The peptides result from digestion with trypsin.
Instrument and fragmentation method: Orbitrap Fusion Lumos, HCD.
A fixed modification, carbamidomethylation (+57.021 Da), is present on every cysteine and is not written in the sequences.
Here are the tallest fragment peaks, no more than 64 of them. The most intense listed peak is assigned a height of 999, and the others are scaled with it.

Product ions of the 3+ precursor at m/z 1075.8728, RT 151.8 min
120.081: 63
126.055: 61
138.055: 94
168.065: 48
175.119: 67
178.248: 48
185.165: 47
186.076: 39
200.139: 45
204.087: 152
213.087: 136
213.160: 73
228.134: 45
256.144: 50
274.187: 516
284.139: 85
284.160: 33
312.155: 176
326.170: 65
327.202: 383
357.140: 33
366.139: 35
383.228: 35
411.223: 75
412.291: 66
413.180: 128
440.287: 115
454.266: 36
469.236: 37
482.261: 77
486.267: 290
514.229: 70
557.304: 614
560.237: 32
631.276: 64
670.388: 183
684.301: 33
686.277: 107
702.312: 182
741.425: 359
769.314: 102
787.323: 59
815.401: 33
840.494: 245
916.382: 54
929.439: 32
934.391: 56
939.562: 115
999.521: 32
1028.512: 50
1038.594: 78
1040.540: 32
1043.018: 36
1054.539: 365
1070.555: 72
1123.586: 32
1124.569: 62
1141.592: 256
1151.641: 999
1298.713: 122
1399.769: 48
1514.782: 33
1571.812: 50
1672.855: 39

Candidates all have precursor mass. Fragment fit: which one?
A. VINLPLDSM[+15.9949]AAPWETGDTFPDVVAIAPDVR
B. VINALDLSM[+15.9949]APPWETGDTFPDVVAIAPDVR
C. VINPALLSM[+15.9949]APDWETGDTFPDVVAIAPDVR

Answer: A

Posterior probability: 0.99
Identified fragments:
y1 175.119
y2 274.187
y4 486.267
y5 557.304
y6 670.388
y7 741.425
y8 840.494
y9 939.562
y11 1151.641
y12 1298.713
y13 1399.769
y14 1514.782
y15 1571.812
y16 1672.855
y19++ 1043.018
b2 213.160
b3 327.202
b4 440.287
b9 999.521
b10 1070.555
b11 1141.592
y4-NH3 469.236
b11-H2O 1123.586
b11-NH3 1124.569
a2 185.165
a4 412.291
parent-CH4SO+++ 1054.539
int(IN-CO) 200.139
int(PD) 213.087
int(IN) 228.134
int(PW-CO) 256.144
int(PW) 284.139
int(PDV) 312.155
int(PLD) 326.170
int(PDVV) 411.223
int(PWE) 413.180
int(PDVVA) 482.261
int(PWET) 514.229
int(PLDSM[+15.9949]) 560.237
int(PLDSM[+15.9949]A) 631.276
int(PWETGD) 686.277
imm F 120.081